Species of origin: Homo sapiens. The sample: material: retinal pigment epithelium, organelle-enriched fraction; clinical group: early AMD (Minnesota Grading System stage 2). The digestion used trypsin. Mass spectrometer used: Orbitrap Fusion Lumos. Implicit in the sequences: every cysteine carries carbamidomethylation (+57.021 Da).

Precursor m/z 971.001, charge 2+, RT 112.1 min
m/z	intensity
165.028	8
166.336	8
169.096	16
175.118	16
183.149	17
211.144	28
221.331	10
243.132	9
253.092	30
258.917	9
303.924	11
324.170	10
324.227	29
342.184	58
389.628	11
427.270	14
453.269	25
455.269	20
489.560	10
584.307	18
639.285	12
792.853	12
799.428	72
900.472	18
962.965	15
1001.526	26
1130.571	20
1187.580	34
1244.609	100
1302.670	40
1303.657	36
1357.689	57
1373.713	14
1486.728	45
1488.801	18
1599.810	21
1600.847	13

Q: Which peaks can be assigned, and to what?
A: 175.118 -> y1 | 183.149 -> internal-PL-CO | 211.144 -> internal-PL | 243.132 -> internal-LE | 324.170 -> b3-H2O | 324.227 -> internal-PLL | 342.184 -> b3 | 427.270 -> a4 | 453.269 -> internal-PLLE | 455.269 -> b4 | 584.307 -> b5 | 799.428 -> y7 | 900.472 -> y8 | 1001.526 -> y9 | 1130.571 -> y10 | 1187.580 -> y11 | 1244.609 -> y12 | 1357.689 -> y13 | 1486.728 -> y14 | 1599.810 -> y15

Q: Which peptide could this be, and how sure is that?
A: MPLLELGGETTPPLSTER - 99%

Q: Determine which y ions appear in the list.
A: y1, y7, y8, y9, y10, y11, y12, y13, y14 and y15.

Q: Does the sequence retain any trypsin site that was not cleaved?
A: None present.

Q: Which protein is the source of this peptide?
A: Beta/gamma crystallin domain-containing protein 1 (CRYBG1, Q9Y4K1), residues 923 to 940.

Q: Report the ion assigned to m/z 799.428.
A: m/z 799.428 is identified as y7, representing the last 7 residues (PPLSTER), charge 1+.